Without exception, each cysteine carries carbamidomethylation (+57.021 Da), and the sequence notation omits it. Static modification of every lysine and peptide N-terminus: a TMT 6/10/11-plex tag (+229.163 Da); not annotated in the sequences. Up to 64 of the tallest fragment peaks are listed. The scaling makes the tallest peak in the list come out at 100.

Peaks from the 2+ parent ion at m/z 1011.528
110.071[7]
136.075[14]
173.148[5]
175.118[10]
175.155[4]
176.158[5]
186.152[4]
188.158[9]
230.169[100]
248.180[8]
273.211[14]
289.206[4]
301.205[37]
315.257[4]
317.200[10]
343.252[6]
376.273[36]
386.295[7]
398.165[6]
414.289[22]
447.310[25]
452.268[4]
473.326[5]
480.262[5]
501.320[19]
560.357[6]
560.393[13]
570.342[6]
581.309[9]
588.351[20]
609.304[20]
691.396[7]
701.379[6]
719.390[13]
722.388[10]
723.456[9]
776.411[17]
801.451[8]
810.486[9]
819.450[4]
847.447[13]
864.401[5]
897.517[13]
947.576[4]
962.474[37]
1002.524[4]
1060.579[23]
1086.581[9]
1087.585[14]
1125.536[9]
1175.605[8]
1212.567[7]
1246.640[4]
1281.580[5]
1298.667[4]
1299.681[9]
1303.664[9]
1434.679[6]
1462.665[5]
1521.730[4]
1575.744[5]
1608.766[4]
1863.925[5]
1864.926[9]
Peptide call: ALSSMGAN[+0.9840]YSSYLAK (confidence 99%)
Chemical formula: C84[13C]8H146N18[15N]2O28S; Intensity explained: 73%; Cleavages seen: 14 of 14; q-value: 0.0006; Observed mass: 2021.041 Da; Stretches of unproven order: none
Peak annotations:
  230.169 whole tag
  962.474 b8
  301.205 b1
  376.273 y1
  447.310 y2
  1060.579 y7
  414.289 b2
  588.351 b4
  501.320 b3
  776.411 b6
  136.075 Imm-Y
  273.211 a1
  847.447 b7
  719.390 b5
  560.393 y3
  897.517 y6
  723.456 y4
  1125.536 b9
  810.486 y5
  1303.664 y10
  1175.605 y8
  386.295 a2
  1212.567 b10
  691.396 a5
  560.357 a4
  570.342 b4-18
  701.379 b5-18
  1462.665 b12
  1575.744 b13
  1281.580 b11-18
  473.326 a3
  1521.730 y12
  1002.524 parent-18^2
  1608.766 y13
  819.450 a7
  1246.640 y9

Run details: The protease used was trypsin. Fragmentation was done with HCD.